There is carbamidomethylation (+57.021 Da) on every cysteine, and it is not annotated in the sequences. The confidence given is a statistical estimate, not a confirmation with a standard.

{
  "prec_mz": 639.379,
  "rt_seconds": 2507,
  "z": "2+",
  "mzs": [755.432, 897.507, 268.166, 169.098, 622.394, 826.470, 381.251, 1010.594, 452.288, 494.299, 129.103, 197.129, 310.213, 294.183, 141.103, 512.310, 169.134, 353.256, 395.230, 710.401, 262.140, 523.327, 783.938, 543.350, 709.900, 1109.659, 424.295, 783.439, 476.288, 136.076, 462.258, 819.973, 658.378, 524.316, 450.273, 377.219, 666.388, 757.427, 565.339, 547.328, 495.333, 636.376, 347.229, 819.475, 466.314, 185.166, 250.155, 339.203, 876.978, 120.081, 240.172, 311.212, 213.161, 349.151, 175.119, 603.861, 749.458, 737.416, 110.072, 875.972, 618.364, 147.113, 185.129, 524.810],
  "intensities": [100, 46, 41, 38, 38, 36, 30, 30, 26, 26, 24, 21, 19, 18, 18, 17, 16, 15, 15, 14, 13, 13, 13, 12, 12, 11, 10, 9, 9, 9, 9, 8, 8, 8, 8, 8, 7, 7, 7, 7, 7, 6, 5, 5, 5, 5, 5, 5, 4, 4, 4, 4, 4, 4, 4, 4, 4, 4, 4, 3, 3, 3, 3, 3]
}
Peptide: APVLAAPPVTVKD - very high, 99%
Formula: C59H100N14O17 | Source protein: Protein cordon-bleu (COBL, O75128) | Location: 900-912 | Organism: Homo sapiens | Neutral mass: 1276.743 Da | Order not fixed by the main ion series: P8-V9, T10-V11, K12-D13
Labelled peaks: 141.10 (a2), 169.10 (b2), 169.13 (internal PV-CO), 185.13 (internal LA), 185.17 (internal VL-CO), 197.13 (internal PV), 213.16 (internal VL), 240.17 (a3), 250.16 (b3-H2O), 262.14 (y2), 268.17 (b3), 294.18 (internal PPV), 310.21 (internal PVL), 353.26 (a4), 381.25 (b4), 395.23 (internal PPVT), 424.30 (a5), 452.29 (b5), 462.26 (y4), 494.30 (internal PPVTV), 495.33 (a6), 523.33 (b6), 603.86 (y12 2+), 622.39 (internal PPVTVK), 658.38 (y6), 737.42 (y7-H2O), 755.43 (y7), 826.47 (y8), 897.51 (y9), 1010.59 (y10), 1109.66 (y11)

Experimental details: Material from Homo sapiens was analysed. Ion dissociation was performed by HCD.